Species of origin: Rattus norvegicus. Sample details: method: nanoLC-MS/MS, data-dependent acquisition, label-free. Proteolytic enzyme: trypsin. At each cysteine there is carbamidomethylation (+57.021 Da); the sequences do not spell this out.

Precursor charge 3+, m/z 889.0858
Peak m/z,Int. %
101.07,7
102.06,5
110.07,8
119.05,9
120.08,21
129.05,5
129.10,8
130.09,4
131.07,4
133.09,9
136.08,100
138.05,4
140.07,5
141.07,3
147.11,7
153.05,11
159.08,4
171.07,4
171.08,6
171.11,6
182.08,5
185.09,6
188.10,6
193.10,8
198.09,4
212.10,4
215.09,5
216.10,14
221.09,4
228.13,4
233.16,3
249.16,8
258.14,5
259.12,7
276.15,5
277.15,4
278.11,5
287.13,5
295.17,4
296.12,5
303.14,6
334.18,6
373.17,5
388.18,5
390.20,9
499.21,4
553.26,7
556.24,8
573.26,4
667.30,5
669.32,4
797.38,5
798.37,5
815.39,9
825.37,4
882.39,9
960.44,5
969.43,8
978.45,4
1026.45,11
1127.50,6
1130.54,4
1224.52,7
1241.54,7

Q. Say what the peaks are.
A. y1 147.11 | y2 276.15 | y3 390.20 | y4 553.26 | y5 667.30 | y7 825.37 | y8 882.39 | y9 969.43 | y10 1026.45 | y11 1127.50 | y12 1241.54 | b4 388.18 | b6 573.26 | b8 815.39 | b9 978.45 | y1-H2O 129.10 | y1-NH3 130.09 | y2-H2O 258.14 | y3-NH3 373.17 | y12-NH3 1224.52 | b2-H2O 212.10 | b5-NH3 499.21 | b6-NH3 556.24 | b7-NH3 669.32 | b8-H2O 797.38 | b8-NH3 798.37 | b9-H2O 960.44 | b11-H2O 1130.54 | a1 101.07 | int TG-H2O 141.07 | int TG 159.08 | int GL 171.11 | int NT-CO 188.10 | int GY-CO 193.10 | int NT-H2O 198.09 | int NT 216.10 | int GY 221.09 | int IN 228.13 | int YI-CO 249.16 | int YI 277.15 | int NY 278.11 | int TGQ 287.13 | int YIG 334.18 | E immonium 102.06 | Y immonium 136.08

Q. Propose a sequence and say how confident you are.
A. QTTGQGLEYIGYINTGSGGTNYNEK
Match probability: 99%

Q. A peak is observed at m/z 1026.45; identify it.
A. For m/z 1026.45, the assignment is y10: the last 10 residues (GSGGTNYNEK), charge 1+.

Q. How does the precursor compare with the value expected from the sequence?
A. Expected m/z 889.0841; deviation +2.0 ppm.